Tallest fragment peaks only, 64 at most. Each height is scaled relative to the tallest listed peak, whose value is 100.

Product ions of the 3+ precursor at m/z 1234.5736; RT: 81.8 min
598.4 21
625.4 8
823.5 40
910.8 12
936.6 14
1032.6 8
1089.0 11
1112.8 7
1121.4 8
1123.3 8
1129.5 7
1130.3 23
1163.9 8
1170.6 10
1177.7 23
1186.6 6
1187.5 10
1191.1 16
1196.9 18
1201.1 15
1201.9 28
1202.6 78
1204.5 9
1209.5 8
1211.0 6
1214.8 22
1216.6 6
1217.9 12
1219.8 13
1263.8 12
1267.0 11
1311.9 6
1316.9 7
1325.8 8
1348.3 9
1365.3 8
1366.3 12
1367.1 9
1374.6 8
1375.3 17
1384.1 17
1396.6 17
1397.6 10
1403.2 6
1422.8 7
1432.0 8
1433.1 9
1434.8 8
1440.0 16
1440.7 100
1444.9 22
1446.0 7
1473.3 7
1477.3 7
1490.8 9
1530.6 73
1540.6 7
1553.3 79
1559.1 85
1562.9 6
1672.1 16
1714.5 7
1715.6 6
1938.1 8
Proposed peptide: TGDSGPAGPP(+15.99)GPP(+15.99)GPP(+15.99)GP(+15.99)PGPPSGGYDFSFLPQPPQEK
How sure: 15%
Alternative assignments: TGDSGPAGP(+15.99)PGPP(+15.99)GPP(+15.99)GPP(+15.99)GPPSGGYDFSFLPQPPQEK [15%]; something else [70%]
The fragments leave the site open.
Annotation for the leading candidate: 598.4: y5; 625.4: b8-H2O; 823.5: y7; 936.6: y8; 1129.5: y21^2; 1170.6: y10; 1177.7: b14; 1214.8: y23^2; 1267.0: b28^2; 1348.3: y26^2; 1374.6: b30-H2O^2; 1396.6: y27^2; 1444.9: b17; 1446.0: b17 13C; 1530.6: y30^2; 1559.1: y31^2

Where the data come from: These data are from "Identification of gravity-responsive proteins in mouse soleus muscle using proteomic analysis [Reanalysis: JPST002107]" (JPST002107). Species sampled: Mus musculus. Sample conditions: strain: C57BL/6J; material: soleus muscle; treatment: hindlimb unloading. Enzymatic digestion was performed using trypsin. MS instrument: LTQ Orbitrap Elite. Fragment masses are of low resolution, good to about 0.5 m/z.